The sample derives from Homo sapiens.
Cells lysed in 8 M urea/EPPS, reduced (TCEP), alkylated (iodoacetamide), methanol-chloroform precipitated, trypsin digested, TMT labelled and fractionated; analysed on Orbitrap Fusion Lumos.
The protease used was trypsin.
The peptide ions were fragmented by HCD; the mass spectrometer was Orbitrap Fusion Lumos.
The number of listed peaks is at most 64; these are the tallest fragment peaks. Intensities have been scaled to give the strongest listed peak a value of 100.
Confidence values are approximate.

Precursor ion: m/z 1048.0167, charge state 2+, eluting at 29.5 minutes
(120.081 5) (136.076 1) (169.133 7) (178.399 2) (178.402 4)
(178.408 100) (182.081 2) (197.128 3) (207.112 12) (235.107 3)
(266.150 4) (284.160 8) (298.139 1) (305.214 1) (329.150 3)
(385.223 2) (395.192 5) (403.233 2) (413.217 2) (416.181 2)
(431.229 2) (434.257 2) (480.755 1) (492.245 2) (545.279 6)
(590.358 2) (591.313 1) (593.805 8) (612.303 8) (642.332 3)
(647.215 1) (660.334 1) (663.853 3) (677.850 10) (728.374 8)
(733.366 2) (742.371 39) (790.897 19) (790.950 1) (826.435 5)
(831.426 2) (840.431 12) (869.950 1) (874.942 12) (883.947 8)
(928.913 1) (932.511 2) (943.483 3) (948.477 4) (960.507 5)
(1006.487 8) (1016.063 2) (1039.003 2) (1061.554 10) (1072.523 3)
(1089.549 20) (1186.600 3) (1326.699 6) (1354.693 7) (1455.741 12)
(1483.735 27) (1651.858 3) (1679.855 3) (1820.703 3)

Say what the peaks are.
| m/z | ion |
|---|---|
| 182.081 | y1 +Y |
| 329.150 | y2 +F |
| 416.181 | y3 +S |
| 612.303 | y5 +PV |
| 1006.487 | y9 |
| 434.257 | b1 +[TMTpro]-E |
| 590.358 | b2 +R |
| 960.507 | b6 |
| 1089.549 | b7 +E |
| 1186.600 | b8 +P |
| 593.805 | b8^2 |
| 642.332 | b9^2 +P |
| 1354.693 | b10 +A |
| 677.850 | b10^2 |
| 1483.735 | b11 +E |
| 742.371 | b11^2 |
| 790.897 | b12^2 +P |
| 1679.855 | b13 +V |
| 840.431 | b13^2 |
| 883.947 | b14^2 +S |
| 943.483 | b6-NH3 |
| 1072.523 | b7-NH3 |
| 733.366 | b11-H2O^2 |
| 831.426 | b13-H2O^2 |
| 874.942 | b14-H2O^2 |
| 948.477 | b15-H2O^2 |
| 932.511 | a6 |
| 1061.554 | a7 |
| 1326.699 | a10 |
| 1455.741 | a11 |
| 1651.858 | a13 |
| 169.133 | internal PV-CO |
| 197.128 | internal PV |
| 207.112 | internal SF-CO |
| 235.107 | internal SF |
| 266.150 | internal PPA |
| 284.160 | internal PVS |
| 298.139 | internal PAE |
| 395.192 | internal EPPA |
| 431.229 | internal PVSF |
| 492.245 | internal PPAEP |
| 591.313 | internal PPAEPV |
| 120.081 | Imm-F |
| 136.076 | Imm-Y |
| 305.214 | cleaved tag |

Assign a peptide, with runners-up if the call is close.
[TMTpro]-ERPGSEEPPAEPVSFY (prob. 0.99)